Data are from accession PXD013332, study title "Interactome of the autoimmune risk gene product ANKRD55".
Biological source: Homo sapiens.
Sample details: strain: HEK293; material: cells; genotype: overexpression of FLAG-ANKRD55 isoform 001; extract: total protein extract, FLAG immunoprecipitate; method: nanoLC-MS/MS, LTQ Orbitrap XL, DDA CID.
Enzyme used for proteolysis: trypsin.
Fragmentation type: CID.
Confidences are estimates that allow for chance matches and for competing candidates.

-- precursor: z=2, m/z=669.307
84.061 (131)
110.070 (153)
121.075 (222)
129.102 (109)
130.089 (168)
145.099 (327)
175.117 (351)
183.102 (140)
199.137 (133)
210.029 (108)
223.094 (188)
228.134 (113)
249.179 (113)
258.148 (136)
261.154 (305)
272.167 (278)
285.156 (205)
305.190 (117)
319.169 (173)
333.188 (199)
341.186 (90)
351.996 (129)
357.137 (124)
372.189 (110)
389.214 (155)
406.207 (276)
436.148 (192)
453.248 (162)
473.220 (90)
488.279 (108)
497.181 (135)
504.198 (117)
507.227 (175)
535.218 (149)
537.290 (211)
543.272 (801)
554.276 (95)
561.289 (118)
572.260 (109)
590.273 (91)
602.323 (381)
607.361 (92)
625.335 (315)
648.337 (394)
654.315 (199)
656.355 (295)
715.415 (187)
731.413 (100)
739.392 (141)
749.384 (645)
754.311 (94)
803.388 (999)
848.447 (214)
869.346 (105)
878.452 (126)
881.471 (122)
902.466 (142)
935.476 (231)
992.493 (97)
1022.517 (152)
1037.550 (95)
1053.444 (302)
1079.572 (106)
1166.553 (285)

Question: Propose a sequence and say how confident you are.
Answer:
1) GQVC(triox)VM(ox)IHSGSR, 90%

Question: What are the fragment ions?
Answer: Imm-H (110.070); y1 (175.117); b3 (285.156); y3 (319.169); y4 (406.207); b4 (436.148); a5 (507.227); b5 (535.218); y5 (543.272); y6 (656.355); y7 (803.388); y8 (902.466); y9 (1053.444)

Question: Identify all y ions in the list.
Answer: y1, y3, y4, y5, y6, y7, y8 and y9.